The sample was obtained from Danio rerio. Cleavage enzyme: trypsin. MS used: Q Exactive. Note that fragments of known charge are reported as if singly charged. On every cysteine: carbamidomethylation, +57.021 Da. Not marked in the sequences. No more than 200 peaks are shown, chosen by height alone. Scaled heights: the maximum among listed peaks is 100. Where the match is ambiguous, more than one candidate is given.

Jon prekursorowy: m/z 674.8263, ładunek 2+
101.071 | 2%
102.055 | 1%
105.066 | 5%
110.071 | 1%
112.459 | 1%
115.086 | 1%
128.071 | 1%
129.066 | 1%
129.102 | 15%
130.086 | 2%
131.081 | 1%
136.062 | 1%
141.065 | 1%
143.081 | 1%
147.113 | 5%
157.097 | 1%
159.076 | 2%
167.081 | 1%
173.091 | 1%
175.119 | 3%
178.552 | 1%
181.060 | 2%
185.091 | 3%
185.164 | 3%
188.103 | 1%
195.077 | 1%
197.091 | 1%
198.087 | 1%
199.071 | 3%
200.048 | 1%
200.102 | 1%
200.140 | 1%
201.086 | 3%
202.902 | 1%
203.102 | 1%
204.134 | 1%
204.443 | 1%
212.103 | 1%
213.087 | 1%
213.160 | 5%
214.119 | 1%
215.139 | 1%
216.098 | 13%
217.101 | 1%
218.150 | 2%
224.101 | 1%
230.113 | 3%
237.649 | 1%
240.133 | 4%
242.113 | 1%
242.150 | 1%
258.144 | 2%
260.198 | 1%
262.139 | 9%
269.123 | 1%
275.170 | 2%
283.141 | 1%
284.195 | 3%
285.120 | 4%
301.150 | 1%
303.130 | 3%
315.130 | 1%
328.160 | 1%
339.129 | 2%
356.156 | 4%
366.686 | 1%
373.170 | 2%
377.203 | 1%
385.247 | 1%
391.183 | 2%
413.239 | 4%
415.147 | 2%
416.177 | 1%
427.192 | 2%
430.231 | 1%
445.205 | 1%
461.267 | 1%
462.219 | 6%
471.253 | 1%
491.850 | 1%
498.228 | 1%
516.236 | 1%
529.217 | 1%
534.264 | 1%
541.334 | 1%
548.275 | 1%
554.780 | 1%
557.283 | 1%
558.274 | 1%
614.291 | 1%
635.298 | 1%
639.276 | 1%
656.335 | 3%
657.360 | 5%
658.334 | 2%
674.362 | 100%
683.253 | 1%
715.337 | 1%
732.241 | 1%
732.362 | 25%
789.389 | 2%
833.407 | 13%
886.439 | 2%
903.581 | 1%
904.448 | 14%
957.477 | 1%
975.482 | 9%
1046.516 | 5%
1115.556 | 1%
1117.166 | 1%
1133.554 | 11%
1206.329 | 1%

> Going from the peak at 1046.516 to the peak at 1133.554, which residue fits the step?
Taking the difference yields 87.038, in agreement with serine (S), residue mass 87.032.

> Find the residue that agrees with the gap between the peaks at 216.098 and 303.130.
With a residue mass of 87.032, serine (S) matches the gap of 87.032.

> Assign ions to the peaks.
175.119 = y1 | 548.275 = y6 | 732.362 = y8 | 366.686 = y8(2+) | 833.407 = y9 | 904.448 = y10 | 975.482 = y11 | 1046.516 = y12 | 1133.554 = y13 | 216.098 = b2 | 303.130 = b3 | 445.205 = b5 | 516.236 = b6 | 715.337 = y8-NH3 | 886.439 = y10-H2O | 957.477 = y11-H2O | 558.274 = y13-H2O(2+) | 198.087 = b2-H2O | 199.071 = b2-NH3 | 285.120 = b3-H2O | 356.156 = b4-H2O | 427.192 = b5-H2O | 498.228 = b6-H2O | 188.103 = a2 | 115.086 = internal AA-CO | 131.081 = internal SA-CO | 141.065 = internal SA-H2O | 143.081 = internal AA | 157.097 = internal PS-CO | 159.076 = internal SA | 167.081 = internal PS-H2O | 173.091 = internal AT | 185.091 = internal PS | 212.103 = internal SAA-H2O | 214.119 = internal AAA | 230.113 = internal SAA | 301.150 = internal SAAA | 373.170 = internal TPSS | 416.177 = internal PSSGS | 101.071 = immonium Q | 217.101 = b2 iso1

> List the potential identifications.
SQSAAATPSSGSAAR - 0.99

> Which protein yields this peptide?
Proteasomal ubiquitin receptor ADRM1 (adrm1b, Q6NZ09), residues 206 to 220; number of other genes with the same peptide: 1.